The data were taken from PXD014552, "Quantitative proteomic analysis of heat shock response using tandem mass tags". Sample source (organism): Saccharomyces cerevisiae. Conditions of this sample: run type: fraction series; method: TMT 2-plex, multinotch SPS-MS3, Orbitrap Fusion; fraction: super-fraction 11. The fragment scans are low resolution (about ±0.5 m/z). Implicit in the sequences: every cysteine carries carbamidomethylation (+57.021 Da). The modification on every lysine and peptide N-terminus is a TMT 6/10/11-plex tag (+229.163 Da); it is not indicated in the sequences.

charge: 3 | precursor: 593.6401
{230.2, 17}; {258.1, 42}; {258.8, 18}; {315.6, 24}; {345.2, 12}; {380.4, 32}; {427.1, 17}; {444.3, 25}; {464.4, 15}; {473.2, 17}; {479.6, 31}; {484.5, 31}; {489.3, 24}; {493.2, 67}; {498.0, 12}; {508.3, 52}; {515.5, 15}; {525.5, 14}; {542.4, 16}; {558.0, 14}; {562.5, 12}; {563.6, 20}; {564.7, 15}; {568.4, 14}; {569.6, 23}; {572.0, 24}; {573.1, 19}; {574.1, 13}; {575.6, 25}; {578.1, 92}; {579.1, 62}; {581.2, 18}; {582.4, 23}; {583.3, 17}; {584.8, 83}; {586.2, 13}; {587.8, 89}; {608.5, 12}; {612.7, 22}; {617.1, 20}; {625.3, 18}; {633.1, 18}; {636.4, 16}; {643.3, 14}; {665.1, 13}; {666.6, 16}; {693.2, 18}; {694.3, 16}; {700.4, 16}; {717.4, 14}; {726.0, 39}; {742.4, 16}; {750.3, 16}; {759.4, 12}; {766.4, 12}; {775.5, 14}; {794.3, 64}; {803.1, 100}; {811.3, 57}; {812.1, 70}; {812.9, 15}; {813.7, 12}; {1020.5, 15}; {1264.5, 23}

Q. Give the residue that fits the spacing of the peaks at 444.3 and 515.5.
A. Measured gap 71.2 versus residue mass 71.0: a match to alanine (A).

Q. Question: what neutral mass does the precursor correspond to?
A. It comes to 1777.898 Da, via (m/z − 1.00728) × 3.

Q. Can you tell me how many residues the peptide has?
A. 13 amino acid residues.

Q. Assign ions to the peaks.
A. 803.1 is b(12)^2; 587.8 is precursor-18^3; 493.2 is y(8)^2; 794.3 is b(5); 258.1 is y(4)^2; 726.0 is y(12)^2; 380.4 is y(6)^2; 484.5 is y(12)^3 or y(8)-18^2; 575.6 is b(8)^2; 444.3 is y(3); 489.3 is b(2); 1264.5 is b(9); 693.2 is b(4); 633.1 is b(9)^2; 636.4 is b(3); 1020.5 is b(7); 515.5 is y(4); 759.4 is y(6); 766.4 is a(5)

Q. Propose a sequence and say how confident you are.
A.
1. VCFGTPEEDALRR - 99%

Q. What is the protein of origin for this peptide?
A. CCA tRNA nucleotidyltransferase, mitochondrial (CCA1, P21269), residues 160 to 172.